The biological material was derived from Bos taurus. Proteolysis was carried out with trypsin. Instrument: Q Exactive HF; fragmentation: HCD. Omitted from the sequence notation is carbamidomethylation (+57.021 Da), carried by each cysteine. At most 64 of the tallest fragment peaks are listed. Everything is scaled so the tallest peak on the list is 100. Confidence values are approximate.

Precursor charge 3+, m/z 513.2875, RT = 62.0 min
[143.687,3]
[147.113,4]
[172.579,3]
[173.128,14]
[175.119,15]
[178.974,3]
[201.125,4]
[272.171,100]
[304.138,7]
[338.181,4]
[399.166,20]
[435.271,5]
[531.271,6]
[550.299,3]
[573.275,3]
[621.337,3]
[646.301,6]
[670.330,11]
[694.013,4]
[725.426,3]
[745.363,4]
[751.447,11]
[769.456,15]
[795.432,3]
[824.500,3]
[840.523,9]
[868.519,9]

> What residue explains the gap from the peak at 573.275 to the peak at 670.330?
The two peaks differ by 97.055; this matches proline (P), residue mass 97.053.

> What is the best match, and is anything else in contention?
  SLTRPLTVPWDPR: secure

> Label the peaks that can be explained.
y2 at 272.171, PWD internal at 399.166, b7 at 769.456, y1 at 175.119, a2 at 173.128, y5 at 670.330, b7-H2O at 751.447, a8 at 840.523, b8 at 868.519, b2 at 201.125, y4 at 573.275

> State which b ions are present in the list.
b2, b7 and b8.

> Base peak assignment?
m/z 272.171: y2, the last 2 residues (PR), charge 1+.

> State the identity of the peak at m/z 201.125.
m/z 201.125 is due to b2, that is, the first 2 residues (SL), charge 1+.

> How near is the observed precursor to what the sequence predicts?
The calculated value is m/z 513.2877, and the resulting error is -0.4 ppm.